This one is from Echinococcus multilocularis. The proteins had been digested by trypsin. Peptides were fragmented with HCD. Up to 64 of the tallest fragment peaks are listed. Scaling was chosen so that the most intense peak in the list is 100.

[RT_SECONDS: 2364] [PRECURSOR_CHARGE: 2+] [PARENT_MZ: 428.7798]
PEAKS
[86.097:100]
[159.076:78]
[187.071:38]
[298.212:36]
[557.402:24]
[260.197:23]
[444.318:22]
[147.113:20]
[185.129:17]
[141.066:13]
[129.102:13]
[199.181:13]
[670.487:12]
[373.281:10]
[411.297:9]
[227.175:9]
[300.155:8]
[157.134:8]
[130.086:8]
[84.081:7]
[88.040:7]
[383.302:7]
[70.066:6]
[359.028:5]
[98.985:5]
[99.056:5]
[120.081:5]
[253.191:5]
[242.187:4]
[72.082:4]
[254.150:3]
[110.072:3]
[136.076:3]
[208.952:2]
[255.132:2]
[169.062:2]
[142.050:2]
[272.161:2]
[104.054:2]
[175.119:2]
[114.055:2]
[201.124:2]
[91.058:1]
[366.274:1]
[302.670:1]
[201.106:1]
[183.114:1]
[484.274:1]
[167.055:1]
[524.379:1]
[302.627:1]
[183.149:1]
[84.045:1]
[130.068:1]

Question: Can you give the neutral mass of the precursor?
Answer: It is 855.545 Da, since (m/z − 1.00728) × 2 gives that value.

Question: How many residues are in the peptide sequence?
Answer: It has 8 residues.

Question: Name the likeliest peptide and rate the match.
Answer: DALLALLK (0.99)

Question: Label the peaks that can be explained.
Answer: 147.113 (y1), 260.197 (y2), 373.281 (y3), 444.318 (y4), 557.402 (y5), 670.487 (y6), 187.071 (b2), 300.155 (b3), 484.274 (b5), 129.102 (y1-H2O), 130.086 (y1-NH3), 242.187 (y2-H2O), 169.062 (b2-H2O), 88.040 (a1), 159.076 (a2), 272.161 (a3), 157.134 (internal-AL-CO), 185.129 (internal-AL), 199.181 (internal-LL-CO), 227.175 (internal-LL), 298.212 (internal-ALL), 411.297 (internal-LLAL), 84.081 (immonium K-NH3), 86.097 (immonium L/I)

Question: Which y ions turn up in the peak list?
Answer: y1, y2, y3, y4, y5 and y6.

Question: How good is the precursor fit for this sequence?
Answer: By calculation the m/z is 428.7788, which means an error of +2.4 ppm.

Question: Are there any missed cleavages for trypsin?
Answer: No site was missed.